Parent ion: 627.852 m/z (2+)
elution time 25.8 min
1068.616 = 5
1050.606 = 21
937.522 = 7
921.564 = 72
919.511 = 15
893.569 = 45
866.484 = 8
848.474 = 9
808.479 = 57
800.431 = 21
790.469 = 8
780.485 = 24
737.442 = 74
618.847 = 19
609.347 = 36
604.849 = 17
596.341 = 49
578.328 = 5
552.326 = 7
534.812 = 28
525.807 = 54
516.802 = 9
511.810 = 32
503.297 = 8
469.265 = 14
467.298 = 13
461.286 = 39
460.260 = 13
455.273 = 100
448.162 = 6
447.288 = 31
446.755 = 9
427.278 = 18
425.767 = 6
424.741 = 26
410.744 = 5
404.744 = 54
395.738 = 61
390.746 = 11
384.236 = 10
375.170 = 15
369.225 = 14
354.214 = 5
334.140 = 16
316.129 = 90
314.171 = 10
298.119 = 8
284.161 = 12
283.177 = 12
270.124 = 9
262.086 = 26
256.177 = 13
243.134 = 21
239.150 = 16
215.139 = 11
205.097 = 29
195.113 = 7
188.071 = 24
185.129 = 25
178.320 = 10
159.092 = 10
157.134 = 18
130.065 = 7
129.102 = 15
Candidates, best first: {"VRQAPGKALEW": 0.99}
PTMs: none
Chemical formula: C57H91N17O15
Explained intensity: 74%
Backbone bonds with an ion: 9 of 10
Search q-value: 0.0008
Source protein: Immunoglobulin alpha-2 heavy chain (P0DOX2)
Species: Homo sapiens
Observed mass: 1253.689 Da
Residues the ladder does not order: V1-R2
Marked peaks: [(157.134, "int AL-CO"), (159.092, "imm. W"), (185.129, "int AL"), (205.097, "y1+"), (215.139, "int LE-CO"), (239.150, "b2-NH3+"), (243.134, "int LE"), (256.177, "b2+"), (283.177, "int PGK"), (314.171, "int ALE"), (316.129, "y2-H2O+"), (334.140, "y2+"), (354.214, "int APGK"), (369.225, "b7++"), (384.236, "b3+"), (395.738, "b8-H2O++"), (404.744, "b8++"), (427.278, "a4+"), (455.273, "b4+"), (461.286, "b9++"), (467.298, "int PGKAL"), (516.802, "b10-H2O++"), (525.807, "b10++"), (552.326, "b5+"), (596.341, "int PGKALE"), (609.347, "b6+"), (618.847, "precursor-H2O++"), (737.442, "b7+"), (780.485, "a8+"), (790.469, "b8-H2O+"), (800.431, "y7+"), (808.479, "b8+"), (893.569, "a9+"), (921.564, "b9+"), (1050.606, "b10+")]

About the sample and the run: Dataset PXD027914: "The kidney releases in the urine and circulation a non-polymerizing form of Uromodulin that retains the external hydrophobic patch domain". This one is from Homo sapiens. Sample conditions: method: Orbitrap Fusion Lumos, chymotrypsin digest, EThcD. The digest was prepared with chymotrypsin. The method of fragmentation was HCD.